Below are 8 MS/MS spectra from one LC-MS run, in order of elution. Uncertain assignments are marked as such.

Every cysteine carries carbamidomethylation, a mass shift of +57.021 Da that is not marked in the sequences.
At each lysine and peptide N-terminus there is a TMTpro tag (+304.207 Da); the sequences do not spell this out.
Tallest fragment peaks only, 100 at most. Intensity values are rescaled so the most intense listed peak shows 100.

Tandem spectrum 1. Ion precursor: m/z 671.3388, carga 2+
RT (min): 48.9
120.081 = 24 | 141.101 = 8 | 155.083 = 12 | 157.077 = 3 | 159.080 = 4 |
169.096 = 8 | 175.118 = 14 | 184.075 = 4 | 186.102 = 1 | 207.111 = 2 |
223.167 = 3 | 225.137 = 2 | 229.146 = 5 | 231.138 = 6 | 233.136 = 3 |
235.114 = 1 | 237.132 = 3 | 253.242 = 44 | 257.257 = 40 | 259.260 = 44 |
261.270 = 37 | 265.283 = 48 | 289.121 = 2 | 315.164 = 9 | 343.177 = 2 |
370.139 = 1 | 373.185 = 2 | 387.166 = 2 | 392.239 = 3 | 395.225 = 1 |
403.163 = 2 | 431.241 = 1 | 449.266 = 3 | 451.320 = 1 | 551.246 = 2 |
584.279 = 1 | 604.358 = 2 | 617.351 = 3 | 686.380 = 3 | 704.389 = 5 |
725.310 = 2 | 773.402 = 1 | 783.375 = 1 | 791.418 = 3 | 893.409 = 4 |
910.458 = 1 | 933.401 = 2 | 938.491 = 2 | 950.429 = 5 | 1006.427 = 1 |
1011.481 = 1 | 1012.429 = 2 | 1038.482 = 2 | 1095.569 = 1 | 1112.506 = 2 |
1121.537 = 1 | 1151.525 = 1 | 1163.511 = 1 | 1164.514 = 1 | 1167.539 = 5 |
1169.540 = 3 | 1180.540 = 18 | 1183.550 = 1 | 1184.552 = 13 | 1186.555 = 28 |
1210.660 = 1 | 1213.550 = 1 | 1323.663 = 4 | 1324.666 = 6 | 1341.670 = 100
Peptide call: SGPASSFNDR
Probability correct: 90%
Modified residues: only the fixed ones | Matched intensity: 31% | Bond coverage: 7 of 9 | Observed mass: 1340.663 Da
Ion assignments:
| m/z | ion |
|---|---|
| 175.118 | y1 |
| 725.310 | y6 |
| 893.409 | y8 |
| 950.429 | y9 |
| 392.239 | b1 |
| 449.266 | b2 |
| 617.351 | b4 |
| 704.389 | b5 |
| 791.418 | b6 |
| 938.491 | b7 |
| 1167.539 | b9 |
| 387.166 | y3-17 |
| 933.401 | y9-17 |
| 686.380 | b5-18 |
| 773.402 | b6-18 |
| 1341.670 | precursor |
| 120.081 | immonium F |

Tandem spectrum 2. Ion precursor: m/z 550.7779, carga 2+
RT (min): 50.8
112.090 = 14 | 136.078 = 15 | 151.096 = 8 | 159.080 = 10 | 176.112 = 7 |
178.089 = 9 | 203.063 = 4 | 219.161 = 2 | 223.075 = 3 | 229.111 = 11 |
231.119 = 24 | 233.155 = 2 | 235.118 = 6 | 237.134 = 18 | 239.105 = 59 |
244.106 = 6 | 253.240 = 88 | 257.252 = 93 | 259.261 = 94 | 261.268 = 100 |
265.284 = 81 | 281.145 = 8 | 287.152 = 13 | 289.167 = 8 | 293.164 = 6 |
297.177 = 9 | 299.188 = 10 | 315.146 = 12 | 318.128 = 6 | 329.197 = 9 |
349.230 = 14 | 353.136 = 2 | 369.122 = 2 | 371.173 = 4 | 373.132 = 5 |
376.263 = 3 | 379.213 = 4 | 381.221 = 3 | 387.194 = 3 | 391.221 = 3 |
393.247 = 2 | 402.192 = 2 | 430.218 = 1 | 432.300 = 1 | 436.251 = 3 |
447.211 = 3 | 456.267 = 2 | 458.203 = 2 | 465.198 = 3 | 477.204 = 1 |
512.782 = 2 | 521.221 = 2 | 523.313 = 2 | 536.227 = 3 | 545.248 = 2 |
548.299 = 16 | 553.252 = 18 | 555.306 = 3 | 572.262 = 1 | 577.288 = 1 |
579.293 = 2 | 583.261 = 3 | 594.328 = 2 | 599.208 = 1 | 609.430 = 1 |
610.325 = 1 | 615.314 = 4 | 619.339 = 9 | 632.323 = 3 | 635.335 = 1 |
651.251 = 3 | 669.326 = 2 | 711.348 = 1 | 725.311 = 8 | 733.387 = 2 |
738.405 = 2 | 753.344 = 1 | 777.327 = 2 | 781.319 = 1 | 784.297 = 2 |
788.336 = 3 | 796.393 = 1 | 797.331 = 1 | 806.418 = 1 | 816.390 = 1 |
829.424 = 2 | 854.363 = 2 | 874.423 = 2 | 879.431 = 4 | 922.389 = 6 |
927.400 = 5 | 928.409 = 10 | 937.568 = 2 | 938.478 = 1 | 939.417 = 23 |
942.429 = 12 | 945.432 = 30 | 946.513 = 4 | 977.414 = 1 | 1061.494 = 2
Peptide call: AGDAFCR
Probability correct: 85%
Modified residues: only the fixed ones | Matched intensity: 7% | Bond coverage: 3 of 6 | Observed mass: 1099.541 Da
Ion assignments:
| m/z | ion |
|---|---|
| 553.252 | y4 |
| 725.311 | y6 |
| 548.299 | b3 |
| 619.339 | b4 |
| 318.128 | y2-17 |
| 465.198 | y3-17 |
| 536.227 | y4-17 |
| 651.251 | y5-17 |

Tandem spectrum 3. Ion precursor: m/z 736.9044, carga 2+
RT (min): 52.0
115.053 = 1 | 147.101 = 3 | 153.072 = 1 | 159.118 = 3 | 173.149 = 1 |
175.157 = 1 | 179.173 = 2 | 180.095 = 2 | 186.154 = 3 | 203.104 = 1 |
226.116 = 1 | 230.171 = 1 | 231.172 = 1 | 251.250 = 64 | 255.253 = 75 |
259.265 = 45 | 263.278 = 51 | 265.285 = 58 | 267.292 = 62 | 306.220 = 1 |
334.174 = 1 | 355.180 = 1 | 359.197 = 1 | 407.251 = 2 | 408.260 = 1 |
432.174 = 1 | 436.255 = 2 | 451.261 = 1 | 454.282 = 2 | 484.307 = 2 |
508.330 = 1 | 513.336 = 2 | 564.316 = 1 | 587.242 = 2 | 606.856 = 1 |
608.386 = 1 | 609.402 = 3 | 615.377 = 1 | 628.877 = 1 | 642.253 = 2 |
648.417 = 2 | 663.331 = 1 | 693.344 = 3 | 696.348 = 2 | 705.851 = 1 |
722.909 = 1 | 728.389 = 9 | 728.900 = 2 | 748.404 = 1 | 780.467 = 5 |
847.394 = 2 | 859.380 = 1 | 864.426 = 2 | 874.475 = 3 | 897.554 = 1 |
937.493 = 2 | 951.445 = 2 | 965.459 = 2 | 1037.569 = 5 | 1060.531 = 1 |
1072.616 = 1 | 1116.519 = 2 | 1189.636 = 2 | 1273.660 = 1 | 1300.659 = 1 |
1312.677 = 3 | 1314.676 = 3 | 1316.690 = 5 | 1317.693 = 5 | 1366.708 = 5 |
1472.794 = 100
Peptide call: MQENGTGK
Probability correct: 90%
Modified residues: only the fixed ones | Matched intensity: 5% | Bond coverage: 5 of 7 | Observed mass: 1471.794 Da
Ion assignments:
| m/z | ion |
|---|---|
| 780.467 | y5 |
| 1037.569 | y7 |
| 436.255 | b1 |
| 564.316 | b2 |
| 693.344 | b3 |
| 864.426 | b5 |
| 965.459 | b6 |
| 847.394 | b5-17 |
| 408.260 | a1 |
| 728.389 | precursor-17^2 |

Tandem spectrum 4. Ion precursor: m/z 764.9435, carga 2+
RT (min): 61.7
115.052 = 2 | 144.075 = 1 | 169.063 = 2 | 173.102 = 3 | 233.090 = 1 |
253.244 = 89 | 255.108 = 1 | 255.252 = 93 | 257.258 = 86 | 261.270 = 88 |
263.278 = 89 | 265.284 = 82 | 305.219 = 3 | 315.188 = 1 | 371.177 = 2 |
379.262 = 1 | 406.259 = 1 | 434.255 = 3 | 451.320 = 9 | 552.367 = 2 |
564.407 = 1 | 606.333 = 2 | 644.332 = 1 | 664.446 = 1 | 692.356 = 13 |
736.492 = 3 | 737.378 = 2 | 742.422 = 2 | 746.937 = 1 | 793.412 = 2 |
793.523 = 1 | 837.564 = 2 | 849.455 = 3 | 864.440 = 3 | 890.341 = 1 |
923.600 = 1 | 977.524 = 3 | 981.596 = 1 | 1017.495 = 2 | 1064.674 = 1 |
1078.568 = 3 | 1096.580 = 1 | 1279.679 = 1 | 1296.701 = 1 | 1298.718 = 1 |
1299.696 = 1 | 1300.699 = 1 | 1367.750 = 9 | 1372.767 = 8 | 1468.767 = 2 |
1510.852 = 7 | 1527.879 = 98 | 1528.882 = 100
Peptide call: GQSDTAITK
Probability correct: 90%
Modified residues: only the fixed ones | Matched intensity: 16% | Bond coverage: 5 of 8 | Observed mass: 1527.872 Da
Ion assignments:
| m/z | ion |
|---|---|
| 451.320 | y1 |
| 552.367 | y2 |
| 736.492 | y4 |
| 692.356 | b4 |
| 793.412 | b5 |
| 864.440 | b6 |
| 977.524 | b7 |
| 1078.568 | b8 |
| 1528.882 | precursor |

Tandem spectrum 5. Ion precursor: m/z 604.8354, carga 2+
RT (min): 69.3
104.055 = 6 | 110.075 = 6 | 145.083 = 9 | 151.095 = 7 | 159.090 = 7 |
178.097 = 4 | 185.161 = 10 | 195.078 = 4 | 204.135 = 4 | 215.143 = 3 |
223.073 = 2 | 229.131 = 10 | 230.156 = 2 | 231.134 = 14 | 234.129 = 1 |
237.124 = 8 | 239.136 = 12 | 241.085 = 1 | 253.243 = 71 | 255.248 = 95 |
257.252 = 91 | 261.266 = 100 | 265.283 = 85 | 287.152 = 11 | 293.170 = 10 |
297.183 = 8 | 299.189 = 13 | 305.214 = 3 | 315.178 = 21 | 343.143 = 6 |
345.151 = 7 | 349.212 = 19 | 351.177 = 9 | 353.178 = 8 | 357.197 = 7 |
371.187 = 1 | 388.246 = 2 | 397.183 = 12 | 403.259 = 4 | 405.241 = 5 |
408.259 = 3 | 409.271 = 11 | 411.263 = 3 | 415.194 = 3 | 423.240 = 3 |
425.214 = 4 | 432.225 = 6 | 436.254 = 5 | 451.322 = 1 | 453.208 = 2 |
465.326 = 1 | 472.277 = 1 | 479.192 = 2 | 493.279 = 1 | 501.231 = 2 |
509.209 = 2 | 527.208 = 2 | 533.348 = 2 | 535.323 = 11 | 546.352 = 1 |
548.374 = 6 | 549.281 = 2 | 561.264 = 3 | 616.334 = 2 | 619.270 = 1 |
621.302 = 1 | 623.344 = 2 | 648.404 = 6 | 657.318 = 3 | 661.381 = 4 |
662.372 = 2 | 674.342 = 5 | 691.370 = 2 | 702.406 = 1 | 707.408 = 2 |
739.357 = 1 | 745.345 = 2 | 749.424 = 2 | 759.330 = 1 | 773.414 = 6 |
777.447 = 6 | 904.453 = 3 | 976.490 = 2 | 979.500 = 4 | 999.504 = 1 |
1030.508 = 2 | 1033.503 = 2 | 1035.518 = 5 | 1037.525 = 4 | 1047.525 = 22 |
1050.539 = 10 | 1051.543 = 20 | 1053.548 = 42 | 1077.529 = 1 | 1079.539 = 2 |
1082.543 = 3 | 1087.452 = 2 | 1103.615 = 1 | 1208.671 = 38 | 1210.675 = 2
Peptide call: MVLEQER
Probability correct: 90%
Modified residues: only the fixed ones | Matched intensity: 7% | Bond coverage: 4 of 6 | Observed mass: 1207.656 Da
Ion assignments:
| m/z | ion |
|---|---|
| 432.225 | y3 |
| 561.264 | y4 |
| 674.342 | y5 |
| 773.414 | y6 |
| 436.254 | b1 |
| 535.323 | b2 |
| 648.404 | b3 |
| 777.447 | b4 |
| 415.194 | y3-17 |
| 657.318 | y5-17 |
| 408.259 | a1 |
| 104.055 | immonium M |
| 305.214 | whole tag |

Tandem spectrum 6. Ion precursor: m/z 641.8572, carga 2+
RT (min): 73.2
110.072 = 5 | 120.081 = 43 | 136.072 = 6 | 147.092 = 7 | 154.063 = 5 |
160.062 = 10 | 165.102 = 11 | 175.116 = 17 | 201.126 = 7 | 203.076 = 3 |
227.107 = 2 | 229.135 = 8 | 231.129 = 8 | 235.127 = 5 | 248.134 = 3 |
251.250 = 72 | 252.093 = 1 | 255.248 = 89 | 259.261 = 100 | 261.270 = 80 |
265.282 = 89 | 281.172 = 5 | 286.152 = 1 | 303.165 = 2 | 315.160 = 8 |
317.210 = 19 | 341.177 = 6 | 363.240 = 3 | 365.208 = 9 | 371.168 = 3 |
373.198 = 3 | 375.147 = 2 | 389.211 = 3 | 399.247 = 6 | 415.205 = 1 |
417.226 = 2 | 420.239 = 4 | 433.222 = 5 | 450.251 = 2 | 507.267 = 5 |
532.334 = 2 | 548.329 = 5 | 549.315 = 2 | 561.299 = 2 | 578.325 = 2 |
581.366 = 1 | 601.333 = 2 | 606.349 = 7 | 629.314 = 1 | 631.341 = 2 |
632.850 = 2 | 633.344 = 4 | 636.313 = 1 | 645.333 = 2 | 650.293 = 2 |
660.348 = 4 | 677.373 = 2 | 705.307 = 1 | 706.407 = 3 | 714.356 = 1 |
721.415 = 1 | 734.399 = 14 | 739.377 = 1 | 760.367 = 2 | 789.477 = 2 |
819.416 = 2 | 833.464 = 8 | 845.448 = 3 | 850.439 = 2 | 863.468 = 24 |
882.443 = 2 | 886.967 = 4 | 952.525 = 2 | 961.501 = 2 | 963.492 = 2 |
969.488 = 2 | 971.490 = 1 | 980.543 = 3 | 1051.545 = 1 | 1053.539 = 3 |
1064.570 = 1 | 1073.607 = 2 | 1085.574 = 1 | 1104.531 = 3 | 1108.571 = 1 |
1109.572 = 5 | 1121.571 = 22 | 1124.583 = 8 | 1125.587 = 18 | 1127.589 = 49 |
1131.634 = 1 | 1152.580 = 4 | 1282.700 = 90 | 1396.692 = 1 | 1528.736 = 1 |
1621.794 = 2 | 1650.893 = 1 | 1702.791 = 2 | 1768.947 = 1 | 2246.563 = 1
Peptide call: DSVQVFQR
Probability correct: 99%
Modified residues: only the fixed ones | Matched intensity: 24% | Bond coverage: 7 of 7 | Observed mass: 1281.700 Da
Ion assignments:
| m/z | ion |
|---|---|
| 175.116 | y1 |
| 450.251 | y3 |
| 549.315 | y4 |
| 677.373 | y5 |
| 863.468 | y7 |
| 420.239 | b1 |
| 507.267 | b2 |
| 606.349 | b3 |
| 734.399 | b4 |
| 833.464 | b5 |
| 980.543 | b6 |
| 286.152 | y2-17 |
| 433.222 | y3-17 |
| 660.348 | y5-17 |
| 845.448 | y7-18 |
| 963.492 | b6-17 |
| 706.407 | a4 |
| 632.850 | precursor-18^2 |
| 633.344 | precursor-17^2 |
| 1282.700 | precursor |
| 120.081 | immonium F |

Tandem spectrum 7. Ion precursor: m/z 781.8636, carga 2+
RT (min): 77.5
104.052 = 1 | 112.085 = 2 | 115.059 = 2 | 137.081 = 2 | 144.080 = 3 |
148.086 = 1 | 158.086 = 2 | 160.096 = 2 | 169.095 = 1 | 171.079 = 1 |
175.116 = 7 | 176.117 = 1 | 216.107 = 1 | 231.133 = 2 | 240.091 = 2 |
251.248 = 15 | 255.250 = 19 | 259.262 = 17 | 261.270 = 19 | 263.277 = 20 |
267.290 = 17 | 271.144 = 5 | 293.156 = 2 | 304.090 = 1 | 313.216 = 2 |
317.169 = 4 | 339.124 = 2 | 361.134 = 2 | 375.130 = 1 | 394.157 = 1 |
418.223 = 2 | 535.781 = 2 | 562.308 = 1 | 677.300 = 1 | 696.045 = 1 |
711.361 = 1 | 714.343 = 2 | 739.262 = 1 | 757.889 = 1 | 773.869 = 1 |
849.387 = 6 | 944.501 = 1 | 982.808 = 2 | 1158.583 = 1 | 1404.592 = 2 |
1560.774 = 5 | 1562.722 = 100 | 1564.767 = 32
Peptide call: YMDQSSEGWR
Probability correct: 90%
Modified residues: only the fixed ones | Matched intensity: 37% | Bond coverage: 3 of 9 | Observed mass: 1561.713 Da
Ion assignments:
| m/z | ion |
|---|---|
| 175.116 | y1 |
| 418.223 | y3 |
| 849.387 | y7 |
| 714.343 | b3 |
| 1562.722 | precursor |
| 104.052 | immonium M |
| 176.117 | y1+i |

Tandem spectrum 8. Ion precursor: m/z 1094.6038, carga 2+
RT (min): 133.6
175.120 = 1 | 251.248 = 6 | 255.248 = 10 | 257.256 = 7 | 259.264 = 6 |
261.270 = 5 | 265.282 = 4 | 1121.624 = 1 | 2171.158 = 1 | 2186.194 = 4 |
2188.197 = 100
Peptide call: GQNIQLYPEVPEVLER
Probability correct: 60%
Observed mass: 2187.193 Da
Ion assignments:
| m/z | ion |
|---|---|
| 175.120 | y1 |
| 1121.624 | b7 |
| 2188.197 | precursor |

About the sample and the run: The sample analysed here came from Cricetulus griseus. Sample details: run type: fraction series; strain: CHO-K1 GS; material: cells; extract: tryptic peptides, high pH reversed-phase fraction; fraction: fraction 2. Digestion was done with trypsin. Instrument = timsTOF Pro.